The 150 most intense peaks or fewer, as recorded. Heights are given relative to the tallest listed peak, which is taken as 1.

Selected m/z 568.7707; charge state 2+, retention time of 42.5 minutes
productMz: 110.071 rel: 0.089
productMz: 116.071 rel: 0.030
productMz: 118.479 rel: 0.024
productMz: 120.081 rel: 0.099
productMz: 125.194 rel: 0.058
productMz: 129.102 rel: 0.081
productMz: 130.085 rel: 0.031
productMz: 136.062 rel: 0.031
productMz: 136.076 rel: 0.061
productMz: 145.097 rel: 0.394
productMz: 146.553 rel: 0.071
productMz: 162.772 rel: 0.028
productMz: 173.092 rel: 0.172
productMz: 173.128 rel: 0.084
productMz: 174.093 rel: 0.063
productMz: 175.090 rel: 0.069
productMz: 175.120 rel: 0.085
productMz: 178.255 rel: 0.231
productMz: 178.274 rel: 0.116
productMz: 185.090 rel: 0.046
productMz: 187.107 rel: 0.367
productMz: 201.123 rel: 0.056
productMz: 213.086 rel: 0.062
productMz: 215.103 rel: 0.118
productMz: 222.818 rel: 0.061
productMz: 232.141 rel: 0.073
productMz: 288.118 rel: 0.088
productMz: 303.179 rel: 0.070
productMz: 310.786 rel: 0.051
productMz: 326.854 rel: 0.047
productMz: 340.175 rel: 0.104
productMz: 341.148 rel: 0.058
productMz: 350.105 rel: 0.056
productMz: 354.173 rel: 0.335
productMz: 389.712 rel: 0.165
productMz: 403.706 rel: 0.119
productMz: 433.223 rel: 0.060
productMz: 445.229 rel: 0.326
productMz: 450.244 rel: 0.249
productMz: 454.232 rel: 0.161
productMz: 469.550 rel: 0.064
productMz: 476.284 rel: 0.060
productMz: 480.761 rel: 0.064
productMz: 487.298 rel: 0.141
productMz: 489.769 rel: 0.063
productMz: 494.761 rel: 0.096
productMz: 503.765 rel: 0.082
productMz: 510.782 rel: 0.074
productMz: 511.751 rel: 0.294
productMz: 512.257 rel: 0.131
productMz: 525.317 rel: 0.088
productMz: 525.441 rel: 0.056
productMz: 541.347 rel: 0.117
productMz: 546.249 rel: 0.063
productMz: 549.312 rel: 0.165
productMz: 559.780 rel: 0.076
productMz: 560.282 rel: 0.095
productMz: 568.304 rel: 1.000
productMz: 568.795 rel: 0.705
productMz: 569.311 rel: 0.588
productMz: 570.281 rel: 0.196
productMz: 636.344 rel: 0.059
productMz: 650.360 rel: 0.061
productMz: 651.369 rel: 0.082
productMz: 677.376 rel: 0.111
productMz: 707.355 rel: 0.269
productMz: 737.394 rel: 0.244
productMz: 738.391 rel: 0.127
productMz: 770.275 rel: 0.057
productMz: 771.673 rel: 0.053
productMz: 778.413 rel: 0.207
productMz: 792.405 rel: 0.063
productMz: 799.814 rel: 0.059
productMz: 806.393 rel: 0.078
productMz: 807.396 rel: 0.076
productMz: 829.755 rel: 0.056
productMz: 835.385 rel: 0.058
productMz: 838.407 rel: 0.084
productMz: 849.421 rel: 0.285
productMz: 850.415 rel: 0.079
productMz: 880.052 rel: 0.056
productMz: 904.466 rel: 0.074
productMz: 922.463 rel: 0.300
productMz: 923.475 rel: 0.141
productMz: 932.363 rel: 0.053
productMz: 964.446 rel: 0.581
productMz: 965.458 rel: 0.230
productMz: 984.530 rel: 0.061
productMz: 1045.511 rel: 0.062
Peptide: TADGDQVFAGR [almost certain]
PTMs: none
Mass error: +0.9 ppm
Intensity explained: 20%
Cleavages seen: 9 of 10
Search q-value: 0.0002
Observed mass: 1135.527 Da
Order not shown by the fragments: T1-A2
Fragment matches:
* 964.446 = y9
* 145.097 = a2
* 849.421 = y8
* 450.244 = y4
* 173.092 = b2
* 549.312 = y5
* 677.376 = y6
* 120.081 = imm(F)
* 288.118 = b3
* 175.120 = y1
* 232.141 = y2
* 303.179 = y3
* 792.405 = y7
* 433.223 = y4-NH3

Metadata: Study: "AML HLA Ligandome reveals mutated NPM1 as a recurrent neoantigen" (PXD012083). This one is from Homo sapiens. Recorded for this sample: clinical group: acute myeloid leukemia; extract: HLA-bound peptides (immunoprecipitation). Digestion: none; peptides measured without protease treatment. Peptides were fragmented with HCD.